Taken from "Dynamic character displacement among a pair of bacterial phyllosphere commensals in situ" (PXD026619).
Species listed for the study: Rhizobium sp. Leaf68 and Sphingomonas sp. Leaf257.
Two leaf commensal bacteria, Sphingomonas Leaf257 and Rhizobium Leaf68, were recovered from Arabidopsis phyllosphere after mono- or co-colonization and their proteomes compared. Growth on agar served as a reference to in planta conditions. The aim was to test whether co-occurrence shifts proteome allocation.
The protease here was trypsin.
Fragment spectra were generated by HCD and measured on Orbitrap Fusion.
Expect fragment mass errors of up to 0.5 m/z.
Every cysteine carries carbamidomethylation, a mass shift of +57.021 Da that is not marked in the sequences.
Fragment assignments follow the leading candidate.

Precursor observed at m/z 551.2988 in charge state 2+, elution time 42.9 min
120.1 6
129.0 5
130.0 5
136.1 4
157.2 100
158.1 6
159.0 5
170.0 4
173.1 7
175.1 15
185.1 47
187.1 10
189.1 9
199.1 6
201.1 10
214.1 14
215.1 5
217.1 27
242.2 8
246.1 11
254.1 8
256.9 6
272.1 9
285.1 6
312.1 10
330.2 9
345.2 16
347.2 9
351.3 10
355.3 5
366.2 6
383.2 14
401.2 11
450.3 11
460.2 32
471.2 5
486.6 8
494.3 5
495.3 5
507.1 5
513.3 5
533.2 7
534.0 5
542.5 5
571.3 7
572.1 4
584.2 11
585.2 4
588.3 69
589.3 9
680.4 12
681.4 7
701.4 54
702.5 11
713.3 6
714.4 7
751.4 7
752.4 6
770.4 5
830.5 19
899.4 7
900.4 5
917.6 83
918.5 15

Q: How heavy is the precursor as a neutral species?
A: That works out to 1100.583 Da: (m/z − 1.00728) × 2.

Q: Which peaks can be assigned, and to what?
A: 175.1 -> y1 | 246.1 -> y2 | 345.2 -> y3 | 460.2 -> y4 | 588.3 -> y5 | 701.4 -> y6 | 351.3 -> y6++ | 830.5 -> y7 | 917.6 -> y8 | 185.1 -> b2 | 272.1 -> b3 | 401.2 -> b4 | 571.3 -> y5-NH3 | 450.3 -> y8-H2O++ | 254.1 -> b3-H2O | 383.2 -> b4-H2O | 157.2 -> a2 | 542.5 -> precursor-H2O++ | 589.3 -> y5 iso1 | 702.5 -> y6 iso1 | 918.5 -> y8 iso1

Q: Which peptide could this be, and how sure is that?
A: ALSEIQDVAR (confidence 99%)

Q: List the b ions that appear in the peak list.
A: b2, b3 and b4.

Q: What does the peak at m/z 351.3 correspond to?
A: Peak m/z 351.3 -> y6++: the last 6 residues (IQDVAR), charge 2+.

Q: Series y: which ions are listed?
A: y1, y2, y3, y4, y5, y6, y7 and y8.